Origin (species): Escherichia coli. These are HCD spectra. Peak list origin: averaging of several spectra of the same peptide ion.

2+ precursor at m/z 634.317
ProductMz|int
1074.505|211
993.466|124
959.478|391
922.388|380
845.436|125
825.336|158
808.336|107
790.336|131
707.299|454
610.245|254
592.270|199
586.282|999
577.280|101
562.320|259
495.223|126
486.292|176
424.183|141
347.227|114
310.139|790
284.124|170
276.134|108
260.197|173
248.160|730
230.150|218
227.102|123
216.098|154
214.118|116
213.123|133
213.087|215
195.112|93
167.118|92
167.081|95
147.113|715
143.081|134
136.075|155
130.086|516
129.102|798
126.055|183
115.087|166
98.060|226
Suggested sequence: PPNGGPADTNVTK (prob. 99%)
Modified residues: none; Elemental formula: C53H86N16O20; Calculated mass: 1266.6204 Da; Explained intensity: 42%; From protein: Phosphoglucomutase (pgm, P36938); Residues: 159-171; Taxon: Escherichia coli; Stretches of unproven order: P6-D8, T9-N10
Identified fragments: 147.113 y1 | 248.160 y2 | 347.227 y3 | 562.320 y5 | 845.436 y8 | 959.478 y10 | 195.112 b2 | 129.102 y1-H2O | 130.086 y1-NH3 | 230.150 y2-H2O | 577.280 y12-NH3++ | 790.336 b9-NH3 | 167.118 a2 | 284.124 int. PAD